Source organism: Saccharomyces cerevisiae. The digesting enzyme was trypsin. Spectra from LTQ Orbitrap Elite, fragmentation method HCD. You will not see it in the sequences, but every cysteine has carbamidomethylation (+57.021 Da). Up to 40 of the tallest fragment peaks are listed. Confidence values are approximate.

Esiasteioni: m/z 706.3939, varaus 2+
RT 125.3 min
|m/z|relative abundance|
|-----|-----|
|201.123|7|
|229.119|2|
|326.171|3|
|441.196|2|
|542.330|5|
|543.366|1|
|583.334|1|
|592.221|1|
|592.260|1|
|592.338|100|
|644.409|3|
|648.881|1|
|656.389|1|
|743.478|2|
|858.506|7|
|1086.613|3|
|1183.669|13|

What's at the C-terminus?
Arginine [R].

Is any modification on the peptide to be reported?
Yes. To report: succinylation on K4.

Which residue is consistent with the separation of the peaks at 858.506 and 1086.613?
For a gap of 228.107, the match is lysine (K) with succinylation, with residue mass 228.111.

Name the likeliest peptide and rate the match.
DLPK(succ)DVTAAILR (90%)

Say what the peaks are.
543.366,y5
644.409,y6
743.478,y7
858.506,y8
1086.613,y9
1183.669,y10
592.338,y10^2
648.881,y11^2
229.119,b2
326.171,b3
583.334,y10-H2O^2
201.123,a2
441.196,internal PK(succ)D

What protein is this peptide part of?
Acetolactate synthase catalytic subunit, mitochondrial (ILV2, P07342), residues 248 to 259.